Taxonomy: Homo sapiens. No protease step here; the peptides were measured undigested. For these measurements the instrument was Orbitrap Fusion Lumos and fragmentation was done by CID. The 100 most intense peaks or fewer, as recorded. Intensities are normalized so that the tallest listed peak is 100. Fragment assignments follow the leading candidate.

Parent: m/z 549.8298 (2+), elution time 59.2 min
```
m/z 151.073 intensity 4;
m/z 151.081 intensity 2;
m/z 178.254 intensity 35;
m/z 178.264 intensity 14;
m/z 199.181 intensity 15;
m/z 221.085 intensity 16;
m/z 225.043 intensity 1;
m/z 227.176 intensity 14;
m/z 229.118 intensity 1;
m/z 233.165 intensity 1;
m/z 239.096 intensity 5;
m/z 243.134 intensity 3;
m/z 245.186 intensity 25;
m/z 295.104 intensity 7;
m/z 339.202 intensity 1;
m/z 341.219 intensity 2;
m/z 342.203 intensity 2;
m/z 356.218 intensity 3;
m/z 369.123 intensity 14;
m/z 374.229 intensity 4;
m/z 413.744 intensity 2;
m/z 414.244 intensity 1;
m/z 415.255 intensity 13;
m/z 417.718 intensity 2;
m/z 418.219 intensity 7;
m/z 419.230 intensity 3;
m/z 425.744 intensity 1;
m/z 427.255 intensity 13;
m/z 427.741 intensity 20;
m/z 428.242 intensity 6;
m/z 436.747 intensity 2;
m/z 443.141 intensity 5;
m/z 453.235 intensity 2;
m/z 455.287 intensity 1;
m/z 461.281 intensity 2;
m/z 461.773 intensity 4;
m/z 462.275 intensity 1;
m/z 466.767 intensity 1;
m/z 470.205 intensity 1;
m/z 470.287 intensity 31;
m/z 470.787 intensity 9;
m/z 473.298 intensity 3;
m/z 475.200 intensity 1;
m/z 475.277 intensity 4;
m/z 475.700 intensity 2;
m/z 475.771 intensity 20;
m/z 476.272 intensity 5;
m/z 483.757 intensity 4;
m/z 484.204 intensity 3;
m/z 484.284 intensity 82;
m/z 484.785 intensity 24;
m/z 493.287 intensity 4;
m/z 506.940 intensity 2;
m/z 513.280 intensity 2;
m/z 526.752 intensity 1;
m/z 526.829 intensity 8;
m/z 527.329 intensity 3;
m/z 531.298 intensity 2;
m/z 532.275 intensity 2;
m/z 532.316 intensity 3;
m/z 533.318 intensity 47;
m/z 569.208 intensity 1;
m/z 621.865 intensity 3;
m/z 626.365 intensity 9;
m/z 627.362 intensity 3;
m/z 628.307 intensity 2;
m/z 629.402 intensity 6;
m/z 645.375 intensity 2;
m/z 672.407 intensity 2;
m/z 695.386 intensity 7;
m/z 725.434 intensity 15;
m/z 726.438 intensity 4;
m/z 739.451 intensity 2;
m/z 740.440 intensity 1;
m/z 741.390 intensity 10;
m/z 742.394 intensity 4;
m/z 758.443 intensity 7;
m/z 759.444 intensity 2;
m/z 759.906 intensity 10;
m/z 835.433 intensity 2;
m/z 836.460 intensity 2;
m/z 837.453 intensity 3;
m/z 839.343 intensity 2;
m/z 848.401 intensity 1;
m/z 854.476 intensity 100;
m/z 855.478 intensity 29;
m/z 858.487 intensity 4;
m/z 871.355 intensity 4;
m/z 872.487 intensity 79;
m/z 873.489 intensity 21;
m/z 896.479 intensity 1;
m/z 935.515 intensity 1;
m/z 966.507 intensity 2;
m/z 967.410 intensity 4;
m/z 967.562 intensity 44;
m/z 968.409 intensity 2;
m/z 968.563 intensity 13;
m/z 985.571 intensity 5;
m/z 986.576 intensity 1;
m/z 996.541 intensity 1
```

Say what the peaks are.
199.181 -> a2, 227.176 -> b2, 229.118 -> internal-VE, 243.134 -> internal-EL, 245.186 -> y2, 341.219 -> b3, 342.203 -> internal-VEL, 356.218 -> y3-H2O, 374.229 -> y3, 419.230 -> b7-NH3^2, 427.741 -> b7^2, 428.242 -> b7^2 isotope, 436.747 -> y7^2, 453.235 -> b4-NH3, 455.287 -> y4-H2O, 473.298 -> y4, 475.277 -> b8-H2O^2, 475.771 -> b8-NH3^2, 476.272 -> b8-NH3^2 isotope, 484.284 -> b8^2, 484.785 -> b8^2 isotope, 493.287 -> y8^2, 513.280 -> internal-LNER, 626.365 -> b5, 627.362 -> b5 isotope, 629.402 -> y5, 725.434 -> b6, 726.438 -> b6 isotope, 740.440 -> y6-H2O, 758.443 -> y6, 759.444 -> y6 isotope, 836.460 -> b7-H2O, 837.453 -> b7-NH3, 854.476 -> b7, 855.478 -> b7 isotope, 872.487 -> y7, 873.489 -> y7 isotope, 967.562 -> b8, 968.563 -> b8 isotope, 985.571 -> y8, 986.576 -> y8 isotope

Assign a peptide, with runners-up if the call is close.
ILNERVELL, 99%

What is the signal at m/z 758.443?
m/z 758.443 is labelled y6, which refers to the last 6 residues (ERVELL), charge 1+.

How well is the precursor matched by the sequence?
The expected m/z is 549.8295, making the error +0.5 ppm.